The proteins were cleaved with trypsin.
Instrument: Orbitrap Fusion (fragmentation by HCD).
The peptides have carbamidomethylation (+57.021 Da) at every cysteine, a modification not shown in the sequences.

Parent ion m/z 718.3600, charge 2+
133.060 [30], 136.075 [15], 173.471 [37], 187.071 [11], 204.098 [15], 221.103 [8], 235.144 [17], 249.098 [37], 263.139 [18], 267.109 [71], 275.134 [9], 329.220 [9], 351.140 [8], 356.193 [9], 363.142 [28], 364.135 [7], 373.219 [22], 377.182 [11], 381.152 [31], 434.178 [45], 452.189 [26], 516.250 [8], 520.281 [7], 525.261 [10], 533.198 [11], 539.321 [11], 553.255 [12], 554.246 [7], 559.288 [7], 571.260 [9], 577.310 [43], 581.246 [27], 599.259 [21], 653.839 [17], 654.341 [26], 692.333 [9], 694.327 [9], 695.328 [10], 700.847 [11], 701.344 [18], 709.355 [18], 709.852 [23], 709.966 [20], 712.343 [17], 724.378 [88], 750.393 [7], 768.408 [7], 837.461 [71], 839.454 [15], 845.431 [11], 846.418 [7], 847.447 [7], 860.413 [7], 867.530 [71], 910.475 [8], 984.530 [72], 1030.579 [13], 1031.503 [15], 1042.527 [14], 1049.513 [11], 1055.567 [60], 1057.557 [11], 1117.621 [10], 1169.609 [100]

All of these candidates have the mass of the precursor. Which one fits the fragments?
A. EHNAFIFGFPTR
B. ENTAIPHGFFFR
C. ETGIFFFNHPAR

A
The b and y ion matches total 13 for A, 1 for B and 2 for C.

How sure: firm, 99%
Peak labels: 1169.609 y10, 724.378 y6, 984.530 y8, 837.461 y7, 267.109 b2, 1055.567 y9, 434.178 b4-H2O, 577.310 y5, 249.098 b2-H2O, 381.152 b3, 363.142 b3-H2O, 581.246 b5-H2O, 452.189 b4, 654.341 y11²⁺ 13C, 709.852 parent-NH3²⁺, 373.219 y3, 599.259 b5, 709.355 parent-H2O²⁺, 653.839 y11²⁺, 712.343 b6, 356.193 y3-NH3, 694.327 b6-H2O, 571.260 a5